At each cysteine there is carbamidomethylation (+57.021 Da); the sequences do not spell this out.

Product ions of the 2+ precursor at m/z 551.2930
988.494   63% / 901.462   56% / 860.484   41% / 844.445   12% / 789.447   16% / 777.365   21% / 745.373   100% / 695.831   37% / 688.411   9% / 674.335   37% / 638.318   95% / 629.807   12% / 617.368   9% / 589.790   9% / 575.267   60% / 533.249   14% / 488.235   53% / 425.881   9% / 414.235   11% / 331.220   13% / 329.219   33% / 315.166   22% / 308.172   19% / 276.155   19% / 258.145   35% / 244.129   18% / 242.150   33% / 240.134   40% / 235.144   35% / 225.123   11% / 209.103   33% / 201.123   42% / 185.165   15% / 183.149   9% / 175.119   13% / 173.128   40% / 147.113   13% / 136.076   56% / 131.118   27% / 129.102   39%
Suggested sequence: ISGVAVSPDEK
Assignment confidence: 99%
Calculated mass: 1100.5714 Da
Mass error: +0.1 ppm
Bonds covered: 9 of 10
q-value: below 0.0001
Observed mass: 1100.571 Da
Peak annotations:
ion	m/z
y1-H2O	129.102
y1	147.113
a2	173.128
b2	201.123
b3-H2O	240.134
internal-SGV	244.129
b3	258.145
y2	276.155
internal-SGVA	315.166
y4	488.235
y5	575.267
y6	674.335
y7	745.373
y8	844.445
y9	901.462
y10	988.494

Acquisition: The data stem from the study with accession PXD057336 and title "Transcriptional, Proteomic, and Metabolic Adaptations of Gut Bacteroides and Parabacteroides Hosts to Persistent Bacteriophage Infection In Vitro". Enzyme used for proteolysis: trypsin. The mass spectrometer used was Orbitrap Exploris 480, with HCD as the fragmentation method.